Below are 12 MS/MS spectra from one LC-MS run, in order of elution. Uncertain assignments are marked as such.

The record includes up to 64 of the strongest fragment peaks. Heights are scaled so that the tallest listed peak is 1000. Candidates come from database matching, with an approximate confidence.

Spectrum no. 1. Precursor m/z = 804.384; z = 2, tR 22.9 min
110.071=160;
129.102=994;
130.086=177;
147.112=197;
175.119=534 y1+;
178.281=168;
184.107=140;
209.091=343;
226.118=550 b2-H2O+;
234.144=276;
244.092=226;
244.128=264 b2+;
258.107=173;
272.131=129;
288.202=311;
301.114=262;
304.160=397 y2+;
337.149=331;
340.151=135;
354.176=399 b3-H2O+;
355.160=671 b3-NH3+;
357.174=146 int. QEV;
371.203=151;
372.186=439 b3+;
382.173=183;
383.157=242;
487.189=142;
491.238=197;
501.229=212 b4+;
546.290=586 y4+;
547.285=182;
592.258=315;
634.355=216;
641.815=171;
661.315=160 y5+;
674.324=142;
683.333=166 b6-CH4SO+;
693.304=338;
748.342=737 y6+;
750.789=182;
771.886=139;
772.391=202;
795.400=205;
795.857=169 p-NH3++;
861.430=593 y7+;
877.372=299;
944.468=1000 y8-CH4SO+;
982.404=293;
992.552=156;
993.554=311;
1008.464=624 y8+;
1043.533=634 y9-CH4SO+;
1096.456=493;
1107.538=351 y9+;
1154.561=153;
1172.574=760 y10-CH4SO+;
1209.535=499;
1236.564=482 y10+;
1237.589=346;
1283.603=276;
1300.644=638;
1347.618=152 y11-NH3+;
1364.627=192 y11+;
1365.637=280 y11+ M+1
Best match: N[Deamidated]KQEVM[Oxidation]ISDLEER [98%]
Chemical formula: C65H110N18O27S
Order taken from the database: N1-K2, L10-E11

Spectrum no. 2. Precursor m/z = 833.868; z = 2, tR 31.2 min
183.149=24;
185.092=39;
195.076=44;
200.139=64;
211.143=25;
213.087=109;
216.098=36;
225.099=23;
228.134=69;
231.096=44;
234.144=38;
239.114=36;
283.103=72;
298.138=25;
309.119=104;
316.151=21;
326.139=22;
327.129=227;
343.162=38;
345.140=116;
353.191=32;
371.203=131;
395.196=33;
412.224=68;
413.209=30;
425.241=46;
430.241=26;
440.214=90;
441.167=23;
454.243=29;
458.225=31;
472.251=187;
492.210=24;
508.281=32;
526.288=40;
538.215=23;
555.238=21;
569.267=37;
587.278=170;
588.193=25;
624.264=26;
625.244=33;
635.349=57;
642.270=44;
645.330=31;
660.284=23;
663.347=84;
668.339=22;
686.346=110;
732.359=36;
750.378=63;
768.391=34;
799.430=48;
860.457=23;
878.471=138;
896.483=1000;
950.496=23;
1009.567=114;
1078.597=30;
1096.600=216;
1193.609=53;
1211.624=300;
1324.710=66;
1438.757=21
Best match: unknown

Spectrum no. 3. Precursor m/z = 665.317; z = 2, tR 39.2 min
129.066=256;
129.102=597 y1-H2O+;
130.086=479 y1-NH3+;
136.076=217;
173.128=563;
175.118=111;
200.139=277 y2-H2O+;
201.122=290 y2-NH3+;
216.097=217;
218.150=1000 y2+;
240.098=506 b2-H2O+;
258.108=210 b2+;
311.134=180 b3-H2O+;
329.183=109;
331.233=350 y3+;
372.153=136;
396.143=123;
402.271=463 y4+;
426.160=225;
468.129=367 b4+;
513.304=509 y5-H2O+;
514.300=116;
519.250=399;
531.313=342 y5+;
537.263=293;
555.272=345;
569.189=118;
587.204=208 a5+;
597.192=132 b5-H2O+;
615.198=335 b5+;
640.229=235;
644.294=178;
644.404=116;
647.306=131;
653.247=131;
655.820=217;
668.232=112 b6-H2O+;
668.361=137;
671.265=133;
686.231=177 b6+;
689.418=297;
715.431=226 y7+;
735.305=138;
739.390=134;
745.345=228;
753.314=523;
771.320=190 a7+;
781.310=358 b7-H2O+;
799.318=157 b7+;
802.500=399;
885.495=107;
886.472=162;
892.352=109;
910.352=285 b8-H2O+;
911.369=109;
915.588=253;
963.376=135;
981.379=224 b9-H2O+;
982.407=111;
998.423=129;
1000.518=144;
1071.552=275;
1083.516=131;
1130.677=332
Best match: EQADFAIEALAK + an aluminium ion in place of three protons (+23.958 Da) (site open) [45%]; or EQADFALEALAK with an aluminium ion in place of three protons (+23.958 Da); the site is not settled [45%]
Leucine and isoleucine cannot be told apart here.

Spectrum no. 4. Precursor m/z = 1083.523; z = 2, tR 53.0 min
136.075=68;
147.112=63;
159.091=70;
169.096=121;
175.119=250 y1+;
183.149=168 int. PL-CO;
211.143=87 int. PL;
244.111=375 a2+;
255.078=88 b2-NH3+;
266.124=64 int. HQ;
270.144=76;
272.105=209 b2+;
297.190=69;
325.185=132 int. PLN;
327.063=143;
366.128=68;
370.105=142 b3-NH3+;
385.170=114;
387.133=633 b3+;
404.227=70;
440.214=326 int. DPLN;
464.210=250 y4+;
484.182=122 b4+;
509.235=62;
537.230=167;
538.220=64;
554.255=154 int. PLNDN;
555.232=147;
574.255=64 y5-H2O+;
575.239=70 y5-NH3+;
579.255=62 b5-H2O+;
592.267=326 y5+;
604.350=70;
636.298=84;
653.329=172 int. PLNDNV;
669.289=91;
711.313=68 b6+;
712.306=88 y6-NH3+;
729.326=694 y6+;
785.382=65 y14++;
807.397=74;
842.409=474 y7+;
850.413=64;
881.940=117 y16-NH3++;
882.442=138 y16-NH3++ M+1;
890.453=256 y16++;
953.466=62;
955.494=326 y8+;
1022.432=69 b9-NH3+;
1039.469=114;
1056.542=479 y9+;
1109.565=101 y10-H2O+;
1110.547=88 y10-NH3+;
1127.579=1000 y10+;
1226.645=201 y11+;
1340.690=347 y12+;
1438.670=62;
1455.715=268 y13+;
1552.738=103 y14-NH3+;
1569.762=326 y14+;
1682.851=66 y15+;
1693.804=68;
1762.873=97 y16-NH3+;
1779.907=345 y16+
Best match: [Delta:H(2)C(2)]-NMDPLNDNVATLLHQSSDR [80%]; or none of these [20%]

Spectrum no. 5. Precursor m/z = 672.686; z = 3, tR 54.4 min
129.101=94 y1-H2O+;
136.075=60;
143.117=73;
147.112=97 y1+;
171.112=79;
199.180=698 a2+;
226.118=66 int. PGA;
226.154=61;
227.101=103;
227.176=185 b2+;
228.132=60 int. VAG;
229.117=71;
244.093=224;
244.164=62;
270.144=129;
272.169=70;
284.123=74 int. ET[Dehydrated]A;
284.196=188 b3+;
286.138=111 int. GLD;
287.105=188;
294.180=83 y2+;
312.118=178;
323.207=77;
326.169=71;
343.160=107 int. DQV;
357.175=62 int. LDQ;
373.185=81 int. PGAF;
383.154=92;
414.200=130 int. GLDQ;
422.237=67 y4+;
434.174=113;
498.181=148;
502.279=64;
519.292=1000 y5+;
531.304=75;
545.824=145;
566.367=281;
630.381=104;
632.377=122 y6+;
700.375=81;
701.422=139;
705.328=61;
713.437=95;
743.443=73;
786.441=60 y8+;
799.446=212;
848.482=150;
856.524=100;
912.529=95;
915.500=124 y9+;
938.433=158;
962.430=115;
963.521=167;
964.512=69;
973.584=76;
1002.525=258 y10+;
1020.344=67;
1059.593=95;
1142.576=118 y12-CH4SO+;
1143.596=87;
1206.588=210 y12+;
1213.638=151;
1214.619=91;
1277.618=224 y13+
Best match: IIGLDQVAGM[Oxidation]SET[Dehydrated]ALPGAFK [75%]; or IIGLDQVAGM[Oxidation]SE[Dehydrated]TALPGAFK [10%]; or none of these [15%]
Too few site-determining ions to place the modification firmly.

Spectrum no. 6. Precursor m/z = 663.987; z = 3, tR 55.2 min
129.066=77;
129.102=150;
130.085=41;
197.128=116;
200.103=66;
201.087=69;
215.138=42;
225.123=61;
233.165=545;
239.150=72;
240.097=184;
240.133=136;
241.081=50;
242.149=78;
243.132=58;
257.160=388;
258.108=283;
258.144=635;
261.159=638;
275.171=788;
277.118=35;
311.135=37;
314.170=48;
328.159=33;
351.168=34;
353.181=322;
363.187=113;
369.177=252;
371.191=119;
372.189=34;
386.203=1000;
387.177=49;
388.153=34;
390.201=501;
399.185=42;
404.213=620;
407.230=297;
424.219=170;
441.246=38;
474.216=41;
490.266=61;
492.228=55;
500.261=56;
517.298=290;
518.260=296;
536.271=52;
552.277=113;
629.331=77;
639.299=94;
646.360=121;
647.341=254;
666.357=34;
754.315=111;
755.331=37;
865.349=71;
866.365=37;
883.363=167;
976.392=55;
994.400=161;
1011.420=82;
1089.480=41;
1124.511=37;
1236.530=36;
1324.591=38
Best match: unidentified

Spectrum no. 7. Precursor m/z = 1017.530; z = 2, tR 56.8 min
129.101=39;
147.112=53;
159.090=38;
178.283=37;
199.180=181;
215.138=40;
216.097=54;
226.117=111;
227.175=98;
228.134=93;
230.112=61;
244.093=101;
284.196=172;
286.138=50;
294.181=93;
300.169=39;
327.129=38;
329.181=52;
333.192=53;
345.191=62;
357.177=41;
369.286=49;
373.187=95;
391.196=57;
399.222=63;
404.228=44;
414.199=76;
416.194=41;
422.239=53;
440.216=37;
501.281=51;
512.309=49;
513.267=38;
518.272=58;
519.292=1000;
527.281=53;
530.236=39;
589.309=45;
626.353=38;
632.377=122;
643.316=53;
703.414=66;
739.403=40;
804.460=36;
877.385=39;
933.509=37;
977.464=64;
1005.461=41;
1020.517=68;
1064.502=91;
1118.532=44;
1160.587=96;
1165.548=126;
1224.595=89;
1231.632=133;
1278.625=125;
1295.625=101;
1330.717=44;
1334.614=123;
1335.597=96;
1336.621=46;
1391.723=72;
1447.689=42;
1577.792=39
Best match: unidentified

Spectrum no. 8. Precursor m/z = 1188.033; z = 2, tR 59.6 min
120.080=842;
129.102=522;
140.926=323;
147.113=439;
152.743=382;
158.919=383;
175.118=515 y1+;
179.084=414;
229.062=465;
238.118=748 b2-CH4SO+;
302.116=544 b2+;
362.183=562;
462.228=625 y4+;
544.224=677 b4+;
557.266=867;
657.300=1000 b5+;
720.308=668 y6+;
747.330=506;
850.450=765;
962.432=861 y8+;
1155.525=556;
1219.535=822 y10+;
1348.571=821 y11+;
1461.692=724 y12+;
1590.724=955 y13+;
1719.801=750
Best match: [Delta:H(2)C(2)]-M[Oxidation]QQNIQELEEQLEEEESAR [90%]
Order taken from the database: M1-Q2, Q3-N4, E10-Q11, L12-E13, E16-A18

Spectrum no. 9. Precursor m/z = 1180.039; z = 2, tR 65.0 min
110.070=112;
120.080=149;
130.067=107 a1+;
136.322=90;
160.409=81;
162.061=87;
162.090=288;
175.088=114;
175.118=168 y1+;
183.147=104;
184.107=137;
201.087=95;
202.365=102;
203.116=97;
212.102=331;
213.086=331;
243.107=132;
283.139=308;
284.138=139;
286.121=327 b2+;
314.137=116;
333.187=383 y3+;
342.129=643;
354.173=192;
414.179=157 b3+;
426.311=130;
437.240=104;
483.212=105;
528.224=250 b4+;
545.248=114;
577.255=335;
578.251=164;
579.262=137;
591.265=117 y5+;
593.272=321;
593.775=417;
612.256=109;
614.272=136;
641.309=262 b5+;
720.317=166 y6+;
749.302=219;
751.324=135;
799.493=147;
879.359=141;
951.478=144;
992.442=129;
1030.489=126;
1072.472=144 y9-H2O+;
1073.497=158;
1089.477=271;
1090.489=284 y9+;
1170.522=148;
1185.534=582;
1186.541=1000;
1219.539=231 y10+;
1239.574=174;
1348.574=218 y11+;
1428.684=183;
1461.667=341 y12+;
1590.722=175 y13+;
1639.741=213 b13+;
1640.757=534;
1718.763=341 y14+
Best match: [Delta:H(2)C(2)]-MQQNIQELEEQLEEEESAR [85%]; or none of these [15%]
Order taken from the database: M1-Q2, Q11-E13, S17-A18

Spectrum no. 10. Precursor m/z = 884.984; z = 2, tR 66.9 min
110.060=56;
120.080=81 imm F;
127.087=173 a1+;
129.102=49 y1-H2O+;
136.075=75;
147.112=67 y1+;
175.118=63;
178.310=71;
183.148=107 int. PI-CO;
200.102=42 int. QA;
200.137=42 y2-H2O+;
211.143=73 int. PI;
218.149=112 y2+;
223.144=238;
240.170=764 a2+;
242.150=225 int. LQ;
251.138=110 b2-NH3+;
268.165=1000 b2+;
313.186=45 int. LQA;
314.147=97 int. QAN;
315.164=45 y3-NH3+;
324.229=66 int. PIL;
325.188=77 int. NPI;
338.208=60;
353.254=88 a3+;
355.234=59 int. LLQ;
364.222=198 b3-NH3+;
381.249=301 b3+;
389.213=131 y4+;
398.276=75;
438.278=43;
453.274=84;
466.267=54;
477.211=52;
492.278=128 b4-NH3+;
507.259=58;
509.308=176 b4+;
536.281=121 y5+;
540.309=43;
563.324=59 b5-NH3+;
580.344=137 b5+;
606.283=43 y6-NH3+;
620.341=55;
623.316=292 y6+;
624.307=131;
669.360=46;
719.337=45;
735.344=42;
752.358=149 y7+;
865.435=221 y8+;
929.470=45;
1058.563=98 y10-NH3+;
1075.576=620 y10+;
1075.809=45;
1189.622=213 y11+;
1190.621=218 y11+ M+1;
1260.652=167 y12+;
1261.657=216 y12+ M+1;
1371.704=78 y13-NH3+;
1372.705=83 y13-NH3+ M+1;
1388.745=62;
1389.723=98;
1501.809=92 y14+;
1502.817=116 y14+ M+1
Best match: [Delta:H(2)C(2)]-QLLQANPILESFGNAK [85%]; or none of these [15%]
Order taken from the database: Q1-L2, P7-I8, G13-N14

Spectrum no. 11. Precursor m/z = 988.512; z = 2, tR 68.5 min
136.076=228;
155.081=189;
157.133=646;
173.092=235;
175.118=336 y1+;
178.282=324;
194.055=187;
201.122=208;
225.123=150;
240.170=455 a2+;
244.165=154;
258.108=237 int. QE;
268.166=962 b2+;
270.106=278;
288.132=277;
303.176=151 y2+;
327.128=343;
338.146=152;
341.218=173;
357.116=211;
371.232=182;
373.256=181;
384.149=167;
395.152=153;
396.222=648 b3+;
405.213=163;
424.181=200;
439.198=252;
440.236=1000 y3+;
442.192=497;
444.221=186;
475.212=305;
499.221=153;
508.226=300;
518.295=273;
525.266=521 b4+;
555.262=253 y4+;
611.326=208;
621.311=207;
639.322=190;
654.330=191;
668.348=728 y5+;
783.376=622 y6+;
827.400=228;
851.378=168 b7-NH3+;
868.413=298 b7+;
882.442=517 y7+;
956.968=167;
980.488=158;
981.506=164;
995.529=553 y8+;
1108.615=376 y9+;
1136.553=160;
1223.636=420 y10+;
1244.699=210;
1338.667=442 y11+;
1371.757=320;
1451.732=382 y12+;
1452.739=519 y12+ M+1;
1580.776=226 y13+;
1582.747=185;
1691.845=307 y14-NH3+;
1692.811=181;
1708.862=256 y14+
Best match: [Delta:H(2)C(2)]-LQQELDDLLVDLDHQR [85%]; or none of these [15%]
Order taken from the database: L1-Q2

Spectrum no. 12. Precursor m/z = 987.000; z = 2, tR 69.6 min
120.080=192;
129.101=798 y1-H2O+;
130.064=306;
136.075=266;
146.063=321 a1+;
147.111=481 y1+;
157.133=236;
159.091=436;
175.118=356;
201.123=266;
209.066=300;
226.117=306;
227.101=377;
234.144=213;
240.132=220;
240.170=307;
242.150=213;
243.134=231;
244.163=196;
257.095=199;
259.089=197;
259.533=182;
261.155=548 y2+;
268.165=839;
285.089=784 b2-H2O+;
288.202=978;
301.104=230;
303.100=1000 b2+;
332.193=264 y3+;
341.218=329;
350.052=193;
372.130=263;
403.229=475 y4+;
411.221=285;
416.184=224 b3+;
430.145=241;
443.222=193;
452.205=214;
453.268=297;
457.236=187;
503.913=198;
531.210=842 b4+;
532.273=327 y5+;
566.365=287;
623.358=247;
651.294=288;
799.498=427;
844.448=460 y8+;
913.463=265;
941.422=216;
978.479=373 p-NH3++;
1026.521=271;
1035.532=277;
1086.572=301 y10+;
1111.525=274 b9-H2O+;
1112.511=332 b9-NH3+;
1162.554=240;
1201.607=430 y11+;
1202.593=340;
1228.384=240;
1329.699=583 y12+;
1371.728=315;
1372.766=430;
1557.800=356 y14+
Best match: [Delta:H(2)C(2)]-M[Oxidation]EIDLKDLEAQIEAANK [75%]; or none of these [25%]

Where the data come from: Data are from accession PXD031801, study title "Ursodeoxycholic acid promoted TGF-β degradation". The material is from Mus musculus. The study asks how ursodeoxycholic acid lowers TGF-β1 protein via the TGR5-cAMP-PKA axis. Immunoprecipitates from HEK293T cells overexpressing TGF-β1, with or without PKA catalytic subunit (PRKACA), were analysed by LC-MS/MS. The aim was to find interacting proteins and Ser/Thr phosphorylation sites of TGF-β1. Digestion enzyme: trypsin. These are HCD spectra acquired on Orbitrap Fusion Lumos.